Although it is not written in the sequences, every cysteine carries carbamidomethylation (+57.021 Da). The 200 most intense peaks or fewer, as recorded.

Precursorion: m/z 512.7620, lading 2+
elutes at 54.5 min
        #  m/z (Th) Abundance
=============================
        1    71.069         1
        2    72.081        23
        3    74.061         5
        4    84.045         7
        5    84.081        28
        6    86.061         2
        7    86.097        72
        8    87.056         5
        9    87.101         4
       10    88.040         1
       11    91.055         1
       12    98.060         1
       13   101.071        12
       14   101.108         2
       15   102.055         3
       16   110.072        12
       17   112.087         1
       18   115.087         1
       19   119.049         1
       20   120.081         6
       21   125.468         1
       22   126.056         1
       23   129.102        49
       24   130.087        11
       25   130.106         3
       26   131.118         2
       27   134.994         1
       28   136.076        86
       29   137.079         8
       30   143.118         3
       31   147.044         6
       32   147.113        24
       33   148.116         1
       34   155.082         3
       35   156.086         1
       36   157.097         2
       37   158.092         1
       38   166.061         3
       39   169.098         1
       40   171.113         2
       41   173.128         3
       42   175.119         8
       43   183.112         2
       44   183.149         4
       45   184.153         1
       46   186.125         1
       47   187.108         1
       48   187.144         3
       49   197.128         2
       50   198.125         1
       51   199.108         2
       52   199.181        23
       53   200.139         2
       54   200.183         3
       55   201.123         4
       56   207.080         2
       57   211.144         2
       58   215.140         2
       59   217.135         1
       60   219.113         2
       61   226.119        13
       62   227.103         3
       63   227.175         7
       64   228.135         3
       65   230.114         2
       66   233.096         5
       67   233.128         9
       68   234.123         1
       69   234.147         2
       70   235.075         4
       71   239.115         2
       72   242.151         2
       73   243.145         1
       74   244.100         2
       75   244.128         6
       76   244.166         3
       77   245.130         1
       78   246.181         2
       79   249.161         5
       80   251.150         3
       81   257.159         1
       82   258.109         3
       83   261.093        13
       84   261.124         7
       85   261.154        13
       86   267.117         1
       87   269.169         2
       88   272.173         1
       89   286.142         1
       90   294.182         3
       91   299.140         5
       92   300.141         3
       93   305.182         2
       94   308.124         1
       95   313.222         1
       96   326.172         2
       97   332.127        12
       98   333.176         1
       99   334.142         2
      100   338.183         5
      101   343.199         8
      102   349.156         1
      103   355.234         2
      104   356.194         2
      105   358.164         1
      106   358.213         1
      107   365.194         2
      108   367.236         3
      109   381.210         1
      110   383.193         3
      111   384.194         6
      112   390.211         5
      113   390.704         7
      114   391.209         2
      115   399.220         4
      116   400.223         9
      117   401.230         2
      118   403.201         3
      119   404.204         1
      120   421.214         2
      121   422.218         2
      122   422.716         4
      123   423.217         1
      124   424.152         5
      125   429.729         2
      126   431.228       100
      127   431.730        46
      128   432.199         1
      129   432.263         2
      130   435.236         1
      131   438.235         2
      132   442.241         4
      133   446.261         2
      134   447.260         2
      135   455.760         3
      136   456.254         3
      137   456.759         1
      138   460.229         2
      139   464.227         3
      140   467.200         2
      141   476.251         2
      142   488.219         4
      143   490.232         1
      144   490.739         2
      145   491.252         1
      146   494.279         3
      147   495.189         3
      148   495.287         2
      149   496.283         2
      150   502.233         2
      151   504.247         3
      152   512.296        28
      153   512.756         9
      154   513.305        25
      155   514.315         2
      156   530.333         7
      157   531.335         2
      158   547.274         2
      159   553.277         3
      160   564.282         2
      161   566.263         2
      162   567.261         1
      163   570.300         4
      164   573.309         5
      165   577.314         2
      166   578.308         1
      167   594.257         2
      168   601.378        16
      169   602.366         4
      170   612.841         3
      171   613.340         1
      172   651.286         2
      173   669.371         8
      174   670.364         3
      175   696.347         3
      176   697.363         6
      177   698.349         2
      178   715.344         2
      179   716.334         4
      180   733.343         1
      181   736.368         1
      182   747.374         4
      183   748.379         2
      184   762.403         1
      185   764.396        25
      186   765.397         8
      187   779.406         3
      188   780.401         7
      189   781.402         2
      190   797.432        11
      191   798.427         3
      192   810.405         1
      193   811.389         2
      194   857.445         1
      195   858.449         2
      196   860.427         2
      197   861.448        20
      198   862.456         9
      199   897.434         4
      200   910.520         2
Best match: YPM[+31.9898]AVGLNK
Reliability: 90%
PTMs: dioxidation on M3 | Calculated mass: 1023.5059 Da | Mass error: +3.4 ppm | Intensity explained: 55% | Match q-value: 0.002 | Taxon: Homo sapiens | Stretches of unproven order: none
Assignments:
- 72.08: imm V
- 84.08: imm K-NH3
- 86.10: imm L/I
- 87.06: imm N
- 87.10: imm L/I M+1
- 101.11: imm K
- 129.10: y1-H2O
- 130.09: y1-NH3
- 130.11: y1-H2O M+1
- 136.08: imm Y
- 137.08: imm Y M+1
- 143.12: internal-AV-CO
- 147.11: y1
- 148.12: y1 M+1
- 157.10: internal-VG
- 171.11: internal-AV
- 200.14: internal-LN-CO
- 207.08: internal-M[+31.9898]A-CO
- 228.14: internal-LN
- 233.13: a2
- 235.08: internal-M[+31.9898]A
- 243.15: y2-H2O
- 244.13: y2-NH3
- 245.13: y2-NH3 M+1
- 261.12: b2
- 261.15: y2
- 332.13: internal-PM[+31.9898]A
- 334.14: internal-M[+31.9898]AV
- 422.72: y8-NH3++
- 423.22: y8-NH3++ M+1
- 424.15: b3
- 431.23: y8++
- 431.73: y8++ M+1
- 488.22: internal-PM[+31.9898]AVG
- 495.19: b4
- 504.25: prec-NH3++
- 512.76: prec++
- 530.33: y5
- 531.34: y5 M+1
- 566.26: a5
- 567.26: a5 M+1
- 594.26: b5
- 651.29: b6
- 747.37: y7-NH3
- 748.38: y7-NH3 M+1
- 764.40: y7
- 765.40: y7 M+1
- 861.45: y8
- 862.46: y8 M+1

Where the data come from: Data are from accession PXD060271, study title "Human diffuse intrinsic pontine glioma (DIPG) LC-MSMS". Material from Homo sapiens was analysed. The sample was digested using trypsin. Spectra were acquired by HCD fragmentation; the instrument was Q Exactive HF.